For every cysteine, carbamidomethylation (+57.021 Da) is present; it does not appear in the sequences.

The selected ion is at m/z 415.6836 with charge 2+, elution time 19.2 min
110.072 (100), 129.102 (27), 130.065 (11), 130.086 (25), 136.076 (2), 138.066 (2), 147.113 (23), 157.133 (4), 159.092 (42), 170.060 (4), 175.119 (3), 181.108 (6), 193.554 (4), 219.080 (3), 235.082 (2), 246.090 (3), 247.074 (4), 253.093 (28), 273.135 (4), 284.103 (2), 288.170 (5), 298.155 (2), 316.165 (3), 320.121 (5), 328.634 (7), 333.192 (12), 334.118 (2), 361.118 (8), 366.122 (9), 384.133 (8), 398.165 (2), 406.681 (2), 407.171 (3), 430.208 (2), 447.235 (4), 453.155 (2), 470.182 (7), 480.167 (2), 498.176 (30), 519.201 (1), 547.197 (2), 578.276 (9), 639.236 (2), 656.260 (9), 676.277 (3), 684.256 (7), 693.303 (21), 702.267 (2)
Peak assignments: 147.11: y1, 333.19: y2, 447.24: y3, 578.28: y4, 693.30: y5, 253.09: b2, 384.13: b3, 498.18: b4, 684.26: b5, 129.10: y1-H2O, 130.09: y1-NH3, 316.17: y2-NH3, 430.21: y3-NH3, 676.28: y5-NH3, 235.08: b2-H2O, 366.12: b3-H2O, 480.17: b4-H2O, 334.12: b5-NH3 2+, 470.18: a4, 656.26: a5, 406.68: parent-H2O 2+, 407.17: parent-NH3 2+, 219.08: int. DM-CO, 246.09: int. MN, 247.07: int. DM, 361.12: int. DMN, 547.20: int. DMNW, 110.07: Imm-H, 159.09: Imm-W
Top hit: HDMNWK, 99%
Elemental formula: C36H51N11O10S; Calculated monoisotopic mass: 829.3541 Da; Neutral mass: 829.353 Da

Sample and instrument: Sample species: Homo sapiens. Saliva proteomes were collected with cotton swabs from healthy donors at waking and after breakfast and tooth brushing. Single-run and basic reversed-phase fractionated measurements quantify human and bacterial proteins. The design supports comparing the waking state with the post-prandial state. The digest was prepared with trypsin. Fragmentation mode: HCD.